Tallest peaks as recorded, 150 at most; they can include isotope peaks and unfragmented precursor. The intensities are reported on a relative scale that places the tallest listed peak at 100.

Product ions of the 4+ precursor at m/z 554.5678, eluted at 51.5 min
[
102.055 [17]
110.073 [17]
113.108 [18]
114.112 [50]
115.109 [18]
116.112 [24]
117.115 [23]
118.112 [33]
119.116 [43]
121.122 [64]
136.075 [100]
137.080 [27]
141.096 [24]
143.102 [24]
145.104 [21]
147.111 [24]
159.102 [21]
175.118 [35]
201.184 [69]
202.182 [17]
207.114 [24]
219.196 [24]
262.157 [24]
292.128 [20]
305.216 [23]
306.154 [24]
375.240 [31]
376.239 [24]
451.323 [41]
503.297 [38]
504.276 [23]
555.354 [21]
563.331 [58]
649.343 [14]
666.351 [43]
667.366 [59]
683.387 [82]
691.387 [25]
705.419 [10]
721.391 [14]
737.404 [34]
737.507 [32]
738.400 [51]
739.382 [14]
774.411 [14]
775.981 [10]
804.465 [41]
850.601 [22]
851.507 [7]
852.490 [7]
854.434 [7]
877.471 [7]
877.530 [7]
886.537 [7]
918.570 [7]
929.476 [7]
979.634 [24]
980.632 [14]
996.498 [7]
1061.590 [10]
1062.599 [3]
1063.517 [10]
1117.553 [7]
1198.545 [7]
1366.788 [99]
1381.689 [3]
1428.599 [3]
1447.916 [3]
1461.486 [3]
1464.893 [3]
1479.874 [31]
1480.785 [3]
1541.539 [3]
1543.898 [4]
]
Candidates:
#1 [iTRAQ8plex]-K[iTRAQ8plex]LEAAEDIAYQLSR	99%
Error: -2.2 ppm
Intensity explained: 42%
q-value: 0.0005
Source protein: Prohibitin 1 (PHB1, P35232)
Protein positions: 240-253
Protein's organism: Homo sapiens
Order taken from the database: A4-D7, L12-S13
Annotated peaks: E immonium 102.06; tag reporter 113.11; tag reporter 114.11; tag reporter 115.11; tag reporter 116.11; tag reporter 117.12; tag reporter 118.11; tag reporter 119.12; tag reporter 121.12; Y immonium 136.08; y_1 175.12; y_3 375.24; y_4 503.30; y_5-NH3 649.34; y_5 666.35; b_7++ 683.39; y_6 737.40; b_1 737.51; b_2 850.60; b_3 979.63; b_3 M+1 980.63

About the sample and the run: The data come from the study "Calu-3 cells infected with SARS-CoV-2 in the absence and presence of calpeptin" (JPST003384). Derived from Homo sapiens. The study examines how the proteome of the human lung adenocarcinoma cell line Calu-3 changes on SARS-CoV-2 infection. Infection was done with and without calpeptin, a cysteine protease inhibitor that acts on the viral protease Mpro and on host cathepsin L and calpain. Each sample was fractionated, apparently by cation exchange, and the fractions were analysed by LC-MS/MS. Sample details: strain: Calu-3; material: cells. Protease for the digest: trypsin. The data come from TripleTOF 5600.